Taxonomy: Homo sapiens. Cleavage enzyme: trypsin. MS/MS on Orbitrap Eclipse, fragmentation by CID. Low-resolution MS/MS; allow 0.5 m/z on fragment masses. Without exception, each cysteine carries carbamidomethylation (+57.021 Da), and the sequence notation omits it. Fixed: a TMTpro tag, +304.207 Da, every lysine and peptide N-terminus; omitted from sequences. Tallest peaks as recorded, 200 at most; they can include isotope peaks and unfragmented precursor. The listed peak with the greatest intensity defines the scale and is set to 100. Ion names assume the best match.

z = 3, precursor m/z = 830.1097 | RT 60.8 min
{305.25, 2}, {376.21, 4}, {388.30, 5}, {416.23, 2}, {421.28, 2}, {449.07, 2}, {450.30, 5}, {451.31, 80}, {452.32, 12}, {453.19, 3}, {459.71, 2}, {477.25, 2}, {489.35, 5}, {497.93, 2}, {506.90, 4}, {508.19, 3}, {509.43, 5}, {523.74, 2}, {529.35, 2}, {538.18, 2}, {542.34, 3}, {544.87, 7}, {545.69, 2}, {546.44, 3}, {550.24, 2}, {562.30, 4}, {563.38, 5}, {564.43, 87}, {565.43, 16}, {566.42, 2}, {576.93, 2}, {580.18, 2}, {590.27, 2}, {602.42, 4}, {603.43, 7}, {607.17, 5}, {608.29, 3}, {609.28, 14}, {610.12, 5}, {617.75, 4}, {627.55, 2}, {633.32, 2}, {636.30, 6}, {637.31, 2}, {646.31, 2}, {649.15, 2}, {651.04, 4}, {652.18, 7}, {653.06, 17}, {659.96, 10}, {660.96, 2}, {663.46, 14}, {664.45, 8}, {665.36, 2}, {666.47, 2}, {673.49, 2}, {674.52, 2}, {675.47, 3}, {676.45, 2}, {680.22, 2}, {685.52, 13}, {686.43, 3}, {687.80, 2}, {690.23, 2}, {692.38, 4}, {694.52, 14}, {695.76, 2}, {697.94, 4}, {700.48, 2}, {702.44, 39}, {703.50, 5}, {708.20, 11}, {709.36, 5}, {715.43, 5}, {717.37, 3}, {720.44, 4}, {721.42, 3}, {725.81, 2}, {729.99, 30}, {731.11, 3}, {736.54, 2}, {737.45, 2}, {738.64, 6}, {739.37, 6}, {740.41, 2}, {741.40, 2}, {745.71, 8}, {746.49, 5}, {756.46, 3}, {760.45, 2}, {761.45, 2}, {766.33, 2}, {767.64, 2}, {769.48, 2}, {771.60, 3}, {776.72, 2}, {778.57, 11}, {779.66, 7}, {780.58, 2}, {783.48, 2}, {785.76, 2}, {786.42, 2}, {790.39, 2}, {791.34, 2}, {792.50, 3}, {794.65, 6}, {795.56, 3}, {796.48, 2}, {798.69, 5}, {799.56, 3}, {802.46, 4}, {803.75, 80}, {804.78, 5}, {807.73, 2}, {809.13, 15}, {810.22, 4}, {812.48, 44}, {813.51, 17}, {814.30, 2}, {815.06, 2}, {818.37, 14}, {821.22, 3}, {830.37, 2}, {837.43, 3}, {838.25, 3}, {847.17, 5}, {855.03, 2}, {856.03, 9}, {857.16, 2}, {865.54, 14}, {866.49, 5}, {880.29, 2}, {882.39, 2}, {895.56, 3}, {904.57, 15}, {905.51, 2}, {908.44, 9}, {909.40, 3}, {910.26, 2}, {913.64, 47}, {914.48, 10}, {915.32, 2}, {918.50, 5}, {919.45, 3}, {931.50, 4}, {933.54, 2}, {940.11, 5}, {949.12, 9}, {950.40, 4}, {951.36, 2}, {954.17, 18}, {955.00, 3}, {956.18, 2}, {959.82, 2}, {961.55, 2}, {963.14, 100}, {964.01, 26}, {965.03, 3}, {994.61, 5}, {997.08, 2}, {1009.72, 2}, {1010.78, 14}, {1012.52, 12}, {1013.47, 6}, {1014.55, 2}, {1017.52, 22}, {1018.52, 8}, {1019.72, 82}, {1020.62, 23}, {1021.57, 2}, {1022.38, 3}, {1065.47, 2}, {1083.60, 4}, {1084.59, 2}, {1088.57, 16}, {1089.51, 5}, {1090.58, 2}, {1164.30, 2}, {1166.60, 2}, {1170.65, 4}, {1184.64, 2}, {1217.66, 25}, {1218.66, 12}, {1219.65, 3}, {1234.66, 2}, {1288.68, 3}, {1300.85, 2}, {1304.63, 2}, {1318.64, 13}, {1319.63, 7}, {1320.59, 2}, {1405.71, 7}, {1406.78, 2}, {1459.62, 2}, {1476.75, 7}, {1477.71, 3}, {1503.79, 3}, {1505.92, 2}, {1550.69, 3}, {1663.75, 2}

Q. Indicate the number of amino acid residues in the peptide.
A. Peptide length = 18 residues.

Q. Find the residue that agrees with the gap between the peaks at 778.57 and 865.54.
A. The residue matching the gap of 86.97 is serine (S), residue mass 87.03.

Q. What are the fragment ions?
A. y1 at 451.31; y2 at 564.43; y3 at 663.46; y4 at 778.57; y5 at 865.54; y6 at 1012.52; y7 at 1083.60; y8 at 1170.65; y9^2+ at 636.30; b1 at 376.21; b2 at 489.35; b4 at 675.47; b5 at 790.39; b6 at 918.50; b7 at 1017.52; b8 at 1088.57; b9 at 1217.66; b9^2+ at 609.28; b10 at 1318.64; b10^2+ at 659.96; b11 at 1405.71; b12 at 1476.75; b13^2+ at 812.48; b14^2+ at 856.03; b15^2+ at 913.64; b16^2+ at 963.14; b17^2+ at 1019.72; y4-H2O at 760.45; b11-H2O^2+ at 694.52; b12-H2O^2+ at 729.99; b13-H2O^2+ at 803.75; b15-H2O^2+ at 904.57; b16-H2O^2+ at 954.17; b17-H2O^2+ at 1010.78; y1 isotope at 452.32; y2 isotope at 565.43; y4 isotope at 779.66; y5 isotope at 866.49; b6 isotope at 919.45; y6 isotope at 1013.47; b7 isotope at 1018.52; y7 isotope at 1084.59; b8 isotope at 1089.51; b9 isotope at 1218.66; b10 isotope at 1319.63; b11 isotope at 1406.78; b12 isotope at 1477.71

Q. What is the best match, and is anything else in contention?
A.
1. ALGEDQVAETSAM(ox)SDVLK | 99%

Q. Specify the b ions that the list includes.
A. b1, b2, b4, b5, b6, b7, b8, b9, b10, b11, b12, b13, b14, b15, b16 and b17.